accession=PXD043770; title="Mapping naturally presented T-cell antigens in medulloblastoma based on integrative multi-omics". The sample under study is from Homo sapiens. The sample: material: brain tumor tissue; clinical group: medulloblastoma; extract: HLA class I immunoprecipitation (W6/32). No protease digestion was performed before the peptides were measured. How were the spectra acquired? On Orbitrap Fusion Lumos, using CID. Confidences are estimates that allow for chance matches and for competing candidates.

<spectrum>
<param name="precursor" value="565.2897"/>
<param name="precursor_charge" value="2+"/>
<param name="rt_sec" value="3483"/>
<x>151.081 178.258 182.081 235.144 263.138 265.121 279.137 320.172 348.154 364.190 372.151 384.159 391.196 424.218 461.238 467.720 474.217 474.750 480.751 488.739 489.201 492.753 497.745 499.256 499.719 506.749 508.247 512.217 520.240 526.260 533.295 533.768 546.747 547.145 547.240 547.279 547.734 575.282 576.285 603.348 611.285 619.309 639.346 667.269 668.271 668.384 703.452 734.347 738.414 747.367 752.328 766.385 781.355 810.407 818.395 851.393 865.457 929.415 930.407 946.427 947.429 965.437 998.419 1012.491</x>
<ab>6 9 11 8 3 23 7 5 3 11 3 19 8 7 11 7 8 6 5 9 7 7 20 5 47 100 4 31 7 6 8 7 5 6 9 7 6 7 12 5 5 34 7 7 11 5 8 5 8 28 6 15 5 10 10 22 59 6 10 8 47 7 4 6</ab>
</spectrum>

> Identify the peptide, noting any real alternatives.
RYPTTFVM(+15.99)V
Match confidence: firm

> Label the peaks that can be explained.
265.121 is y2; 364.190 is y3; 810.407 is y7; 320.172 is b2; 766.385 is b6; 865.457 is b7; 1012.491 is b8; 506.749 is b8 2+; 497.745 is b8-H2O 2+
Further peaks fit a co-eluting peptide: VYQEVQAM(+15.99)F (2+, m/z 565.76): 263.138 is b2; 384.159 is y3; 391.196 is b3; 512.217 is y4; 520.240 is b4; 611.285 is y5; 619.309 is b5; 747.367 is b6; 965.437 is b8